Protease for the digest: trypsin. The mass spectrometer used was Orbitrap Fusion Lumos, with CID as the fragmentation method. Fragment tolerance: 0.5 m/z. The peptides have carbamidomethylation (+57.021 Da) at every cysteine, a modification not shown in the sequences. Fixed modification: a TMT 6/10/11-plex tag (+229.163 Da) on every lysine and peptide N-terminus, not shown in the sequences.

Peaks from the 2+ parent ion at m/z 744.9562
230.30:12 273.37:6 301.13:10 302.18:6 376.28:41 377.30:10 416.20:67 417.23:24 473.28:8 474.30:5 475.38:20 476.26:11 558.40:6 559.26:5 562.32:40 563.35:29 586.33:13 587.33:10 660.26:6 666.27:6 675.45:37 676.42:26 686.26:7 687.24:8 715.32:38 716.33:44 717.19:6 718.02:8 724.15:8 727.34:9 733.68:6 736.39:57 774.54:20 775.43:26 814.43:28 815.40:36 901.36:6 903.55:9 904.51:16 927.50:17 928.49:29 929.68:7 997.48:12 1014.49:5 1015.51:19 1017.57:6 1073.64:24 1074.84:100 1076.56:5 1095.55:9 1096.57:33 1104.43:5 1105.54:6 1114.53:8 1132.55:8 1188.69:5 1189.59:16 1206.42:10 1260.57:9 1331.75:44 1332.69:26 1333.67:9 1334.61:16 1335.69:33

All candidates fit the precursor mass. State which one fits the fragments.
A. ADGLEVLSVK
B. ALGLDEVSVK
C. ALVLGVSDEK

A, sequence ADGLEVLSVK.

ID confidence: very high, 99%
Marked peaks: 301.13 b1, 376.28 y1, 377.30 y1 iso1, 416.20 b2, 417.23 b2 iso1, 473.28 b3, 475.38 y2, 558.40 a4, 562.32 y3, 586.33 b4, 675.45 y4, 715.32 b5, 736.39 parent-H2O 2+, 774.54 y5, 814.43 b6, 903.55 y6, 927.50 b7, 1014.49 b8, 1073.64 y8, 1095.55 b9-H2O, 1188.69 y9